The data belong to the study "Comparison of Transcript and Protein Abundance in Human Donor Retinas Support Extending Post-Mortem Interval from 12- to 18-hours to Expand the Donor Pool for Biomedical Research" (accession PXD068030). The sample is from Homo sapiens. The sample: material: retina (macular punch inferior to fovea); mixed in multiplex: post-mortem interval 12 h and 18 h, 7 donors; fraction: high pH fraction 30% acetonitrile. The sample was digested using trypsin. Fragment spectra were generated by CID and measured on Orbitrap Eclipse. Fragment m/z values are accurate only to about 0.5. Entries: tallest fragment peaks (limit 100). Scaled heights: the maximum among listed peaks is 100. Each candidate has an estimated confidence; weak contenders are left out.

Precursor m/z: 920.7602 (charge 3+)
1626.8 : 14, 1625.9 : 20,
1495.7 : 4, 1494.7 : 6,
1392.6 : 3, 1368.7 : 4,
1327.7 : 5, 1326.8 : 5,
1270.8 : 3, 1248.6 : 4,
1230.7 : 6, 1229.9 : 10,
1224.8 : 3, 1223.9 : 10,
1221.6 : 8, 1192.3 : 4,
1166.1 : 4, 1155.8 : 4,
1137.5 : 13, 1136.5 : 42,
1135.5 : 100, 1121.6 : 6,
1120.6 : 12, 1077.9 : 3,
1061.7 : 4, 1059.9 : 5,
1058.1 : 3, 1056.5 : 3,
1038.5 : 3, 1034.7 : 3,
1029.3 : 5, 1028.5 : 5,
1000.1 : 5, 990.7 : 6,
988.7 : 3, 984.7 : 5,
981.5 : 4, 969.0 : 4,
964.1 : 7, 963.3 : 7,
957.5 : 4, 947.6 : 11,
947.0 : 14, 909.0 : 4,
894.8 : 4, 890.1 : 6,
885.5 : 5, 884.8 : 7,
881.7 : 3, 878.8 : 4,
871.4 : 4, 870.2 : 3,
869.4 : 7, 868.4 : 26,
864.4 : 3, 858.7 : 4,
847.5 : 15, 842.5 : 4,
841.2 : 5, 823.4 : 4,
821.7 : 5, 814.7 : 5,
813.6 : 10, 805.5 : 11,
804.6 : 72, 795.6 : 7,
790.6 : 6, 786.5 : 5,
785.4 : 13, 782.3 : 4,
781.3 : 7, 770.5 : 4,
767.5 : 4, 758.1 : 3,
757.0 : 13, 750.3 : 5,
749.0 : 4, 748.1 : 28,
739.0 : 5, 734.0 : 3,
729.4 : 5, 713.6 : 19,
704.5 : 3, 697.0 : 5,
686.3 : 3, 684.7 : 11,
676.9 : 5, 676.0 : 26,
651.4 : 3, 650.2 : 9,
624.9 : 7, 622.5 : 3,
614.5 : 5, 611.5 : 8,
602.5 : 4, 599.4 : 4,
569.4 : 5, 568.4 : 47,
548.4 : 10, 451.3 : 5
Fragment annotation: 1135.5 [y10] | 804.6 [b12-18^2] | 568.4 [y10^2] | 1136.5 [y10 13C] | 748.1 [b11-18^2] | 868.4 [y7] | 1625.9 [b12] | 713.6 [b10^2] | 947.0 [b15^2] | 1626.8 [b12 13C] | 757.0 [b11^2] | 785.4 [b4] | 1120.6 [b7] | 813.6 [b12^2] | 650.2 [y5] | 1221.6 [b8] | 781.3 [y6] | 869.4 [y7 13C] | 624.9 [y11^2] | 1121.6 [b7 13C] | 1494.7 [b11-18] | 697.0 [y13^2] | 786.5 [b4 13C] | 957.5 [b6] | 981.5 [y8] | 767.5 [b4-18] | 599.4 [b2] | 1248.6 [y11] | 770.5 [y14^2] | 1368.7 [b9] | 782.3 [y6 13C] | 1392.6 [y13] | 1038.5 [y9] | 651.4 [y5 13C]
Sequences that fit: {"[+304.2071]-MYSVN[+0.9840]GYTFGSLPGLSMC[+57.0215]AEDR": "95%"}
Modifications: a TMTpro tag on the N-terminus, deamidation on N5 and carbamidomethylation on C18 | Calculated monoisotopic mass: 2759.2566 Da | Order not shown by the fragments: M1-Y2, S3-V4, N5-G6, C18-R22